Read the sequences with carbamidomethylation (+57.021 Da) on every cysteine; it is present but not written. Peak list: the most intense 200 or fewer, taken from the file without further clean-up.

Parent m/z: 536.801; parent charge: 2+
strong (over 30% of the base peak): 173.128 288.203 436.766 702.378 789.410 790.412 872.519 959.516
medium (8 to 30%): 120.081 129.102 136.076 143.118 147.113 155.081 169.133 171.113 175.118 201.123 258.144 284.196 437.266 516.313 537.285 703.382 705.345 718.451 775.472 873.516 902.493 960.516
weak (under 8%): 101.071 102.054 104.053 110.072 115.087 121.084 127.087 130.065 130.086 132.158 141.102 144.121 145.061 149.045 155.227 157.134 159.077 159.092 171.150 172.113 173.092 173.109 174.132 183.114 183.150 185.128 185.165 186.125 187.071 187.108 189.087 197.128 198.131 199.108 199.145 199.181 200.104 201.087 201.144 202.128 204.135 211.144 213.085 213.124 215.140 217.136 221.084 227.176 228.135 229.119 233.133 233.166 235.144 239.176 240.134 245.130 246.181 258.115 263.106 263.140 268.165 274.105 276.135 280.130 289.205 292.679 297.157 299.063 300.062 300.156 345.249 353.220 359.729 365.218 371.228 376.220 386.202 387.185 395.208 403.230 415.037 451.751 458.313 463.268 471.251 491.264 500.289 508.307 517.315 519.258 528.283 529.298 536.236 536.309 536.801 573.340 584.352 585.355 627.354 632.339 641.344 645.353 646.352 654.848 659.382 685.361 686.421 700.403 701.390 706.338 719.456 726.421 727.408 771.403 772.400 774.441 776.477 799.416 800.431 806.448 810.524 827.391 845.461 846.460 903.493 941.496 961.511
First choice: LGLSGELDLR (high, 99%)
Modified residues: none; Chemical formula: C46H81N13O16; Calculated monoisotopic mass: 1071.5924 Da; Backbone bonds with an ion: 9 of 9; Protein: Ribose-5-phosphate isomerase A (rpiA, Q1MFT6); Position in protein: 156-165; Precursor neutral mass: 1071.587 Da; Stretches of unproven order: none
Fragment ions: 175.118 = y1+; 288.203 = y2+; 403.230 = y3+; 516.313 = y4+; 645.353 = y5+; 702.378 = y6+; 789.410 = y7+; 395.208 = y7++; 902.493 = y8+; 451.751 = y8++; 959.516 = y9+; 171.113 = b2+; 284.196 = b3+; 371.228 = b4+; 386.202 = y3-NH3+; 771.403 = y7-H2O+; 941.496 = y9-H2O+; 353.220 = b4-H2O+; 143.118 = a2+; 536.801 = precursor++; 145.061 = int SG; 159.077 = int GE-CO; 173.128 = int LS-CO; 183.114 = int LS-H2O; 187.071 = int GE; 201.123 = int LS; 229.119 = int LD; 240.134 = int GLS-H2O; 258.144 = int GLS; 274.105 = int SGE; 300.156 = int GEL; 387.185 = int LSGE; 102.054 = immonium E; 144.121 = a2+ M+1; 174.132 = int LS-CO M+1; 202.128 = int LS M+1; 289.205 = y2+ M+1; 517.315 = y4+ M+1; 646.352 = y5+ M+1; 703.382 = y6+ M+1; 772.400 = y7-H2O+ M+1; 790.412 = y7+ M+1; 903.493 = y8+ M+1; 960.516 = y9+ M+1; 961.511 = y9+ M+2

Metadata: Digested with trypsin. Run on Orbitrap Exploris 480, fragmented with HCD.